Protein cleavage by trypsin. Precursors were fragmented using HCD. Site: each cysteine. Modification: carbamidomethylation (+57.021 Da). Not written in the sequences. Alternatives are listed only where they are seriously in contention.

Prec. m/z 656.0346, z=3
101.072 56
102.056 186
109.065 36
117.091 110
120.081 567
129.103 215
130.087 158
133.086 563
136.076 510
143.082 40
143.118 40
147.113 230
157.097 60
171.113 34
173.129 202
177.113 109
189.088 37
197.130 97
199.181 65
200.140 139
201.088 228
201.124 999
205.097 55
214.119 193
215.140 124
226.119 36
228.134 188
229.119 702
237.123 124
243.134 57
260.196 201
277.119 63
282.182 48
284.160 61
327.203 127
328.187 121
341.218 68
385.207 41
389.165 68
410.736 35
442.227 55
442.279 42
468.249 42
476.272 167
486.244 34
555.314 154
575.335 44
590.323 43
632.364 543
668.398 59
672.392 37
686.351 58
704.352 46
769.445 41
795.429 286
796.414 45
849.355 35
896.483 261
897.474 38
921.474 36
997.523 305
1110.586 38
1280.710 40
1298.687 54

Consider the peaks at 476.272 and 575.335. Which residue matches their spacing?
The step is 99.063; valine (V) has residue mass 99.068 and matches it.

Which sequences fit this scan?
DLVNLITSLTTYGVSELK, probability 99%

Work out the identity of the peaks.
immonium E (102.056), y1-H2O (129.103), y1-NH3 (130.087), immonium Y (136.076), y1 (147.113), int. GV (157.097), int. TS (189.088), int. IT-H2O (197.130), int. NL-CO (200.140), a2 (201.124), int. VN (214.119), int. IT (215.140), int. NL (228.134), b2 (229.119), int. EL (243.134), y2 (260.196), int. LVN (327.203), b3 (328.187), int. NLI (341.218), b4 (442.227), y4 (476.272), b5 (555.314), y5 (575.335), y11-H2O²⁺ (590.323), y6 (632.364), b6 (668.398), b7 (769.445), y7 (795.429), y8 (896.483), y9 (997.523), y12 (1298.687)

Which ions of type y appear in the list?
y1, y2, y4, y5, y6, y7, y8, y9 and y12.